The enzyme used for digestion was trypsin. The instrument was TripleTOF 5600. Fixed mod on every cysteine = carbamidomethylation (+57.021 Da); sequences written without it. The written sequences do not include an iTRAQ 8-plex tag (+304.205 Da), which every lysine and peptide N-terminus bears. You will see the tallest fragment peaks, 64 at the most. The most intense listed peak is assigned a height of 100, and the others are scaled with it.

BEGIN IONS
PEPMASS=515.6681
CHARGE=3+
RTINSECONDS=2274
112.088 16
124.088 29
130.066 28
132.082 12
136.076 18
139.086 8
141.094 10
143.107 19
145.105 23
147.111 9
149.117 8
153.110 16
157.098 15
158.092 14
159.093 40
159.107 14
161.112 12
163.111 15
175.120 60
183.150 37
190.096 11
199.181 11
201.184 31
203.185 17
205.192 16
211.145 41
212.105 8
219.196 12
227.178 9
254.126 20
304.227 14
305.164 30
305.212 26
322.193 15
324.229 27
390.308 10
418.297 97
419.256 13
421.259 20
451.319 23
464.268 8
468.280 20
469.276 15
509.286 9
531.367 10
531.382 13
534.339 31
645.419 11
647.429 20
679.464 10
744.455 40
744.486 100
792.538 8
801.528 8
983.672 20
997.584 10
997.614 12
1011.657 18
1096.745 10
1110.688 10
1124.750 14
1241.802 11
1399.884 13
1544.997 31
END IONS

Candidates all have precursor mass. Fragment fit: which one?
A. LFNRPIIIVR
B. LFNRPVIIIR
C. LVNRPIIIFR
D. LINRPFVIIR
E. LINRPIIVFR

E. For the b and y ions, the match counts are 2 for A, 2 for B, 3 for C, 7 for D and 12 for E.

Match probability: 0.99
Annotated peaks: [(744.486, "y_6+"), (418.297, "b_1+"), (175.120, "y_1+"), (1544.997, "prec+"), (534.339, "y_4+"), (305.164, "y_2-NH3+"), (324.229, "internal PII"), (305.212, "tag ion"), (421.259, "y_3+"), (983.672, "a_6+"), (647.429, "y_5+"), (1011.657, "b_6+"), (112.088, "immonium R-NH3"), (322.193, "y_2+"), (1124.750, "b_7+"), (158.092, "y_1-NH3+"), (531.382, "b_2+"), (645.419, "b_3+"), (997.584, "y_8-NH3+"), (390.308, "a_1+"), (1110.688, "y_9-NH3+"), (801.528, "b_4+")]